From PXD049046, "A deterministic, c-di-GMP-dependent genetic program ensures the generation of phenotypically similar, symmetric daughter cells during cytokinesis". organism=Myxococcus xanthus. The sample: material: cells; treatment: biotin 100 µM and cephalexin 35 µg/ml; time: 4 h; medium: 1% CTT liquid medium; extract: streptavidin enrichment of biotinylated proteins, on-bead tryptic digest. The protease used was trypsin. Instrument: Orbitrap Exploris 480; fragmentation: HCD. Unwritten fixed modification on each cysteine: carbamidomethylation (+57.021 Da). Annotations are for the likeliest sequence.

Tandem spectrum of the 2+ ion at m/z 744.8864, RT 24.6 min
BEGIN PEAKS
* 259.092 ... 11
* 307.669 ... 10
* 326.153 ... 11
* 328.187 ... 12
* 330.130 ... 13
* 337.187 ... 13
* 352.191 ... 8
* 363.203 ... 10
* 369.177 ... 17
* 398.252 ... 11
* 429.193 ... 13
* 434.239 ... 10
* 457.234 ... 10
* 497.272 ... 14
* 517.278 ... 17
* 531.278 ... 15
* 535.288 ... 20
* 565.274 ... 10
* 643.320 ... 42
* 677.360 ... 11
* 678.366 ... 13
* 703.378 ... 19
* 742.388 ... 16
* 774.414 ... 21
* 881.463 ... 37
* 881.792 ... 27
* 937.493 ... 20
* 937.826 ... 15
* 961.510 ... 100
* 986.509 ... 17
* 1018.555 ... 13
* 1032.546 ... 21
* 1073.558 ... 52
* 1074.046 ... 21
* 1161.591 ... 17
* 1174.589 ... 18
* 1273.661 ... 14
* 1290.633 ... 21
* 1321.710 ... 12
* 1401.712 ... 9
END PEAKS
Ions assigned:
mz,ion
328.19,b3
330.13,internal EEA
457.23,b4
565.27,y5
961.51,y9
1032.55,y10
1161.59,y11
1290.63,y12
Interpretation: VVEEAPSVLFADGR (confidence 90%)
Modifications: none
Molecular formula: C66H105N17O22
Bonds covered: 5 of 13
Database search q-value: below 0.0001
Measured neutral mass: 1487.758 Da
Residues the ladder does not order: P6-L9, F10-R14